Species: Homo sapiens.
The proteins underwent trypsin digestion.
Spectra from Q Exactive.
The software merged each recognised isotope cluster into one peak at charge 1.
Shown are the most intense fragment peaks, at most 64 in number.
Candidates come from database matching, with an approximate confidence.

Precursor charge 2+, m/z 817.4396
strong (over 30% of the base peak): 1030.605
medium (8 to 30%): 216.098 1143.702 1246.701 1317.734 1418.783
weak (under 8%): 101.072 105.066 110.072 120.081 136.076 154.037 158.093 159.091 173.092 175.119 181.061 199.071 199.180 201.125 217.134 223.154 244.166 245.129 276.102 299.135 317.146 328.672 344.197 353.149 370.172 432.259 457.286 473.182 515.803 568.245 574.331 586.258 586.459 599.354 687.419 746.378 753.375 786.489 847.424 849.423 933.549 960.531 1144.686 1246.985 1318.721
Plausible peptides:
1) SQTACLPFVLAAAVSR: firm, 99%
Chemical formula: C72H120N20O21S
Calculated monoisotopic mass: 1632.8658 Da
Precursor error: -0.7 ppm
Intensity explained: 83%
Bond coverage: 11 of 15
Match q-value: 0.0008
From protein: Histone-lysine N-methyltransferase EHMT1 (EHMT1, Q9H9B1)
Protein positions: 272-287
Organism: Homo sapiens
What each peak is: 175.119 y1, 432.259 y4, 574.331 y6, 687.419 y7, 786.489 y8, 933.549 y9, 1030.605 y10, 515.803 y10^2, 1143.702 y11, 1246.701 y12, 1317.734 y13, 1418.783 y14, 216.098 b2, 317.146 b3, 158.093 y1-NH3, 344.197 y3-NH3, 199.071 b2-NH3, 299.135 b3-H2O, 370.172 b4-H2O, 473.182 b5-H2O, 586.258 b6-H2O, 173.092 internal-TA, 217.134 internal-PF-CO, 245.129 internal-PF, 276.102 internal-TAC, 599.354 internal-PFVLAA, 101.072 Imm-Q, 120.081 Imm-F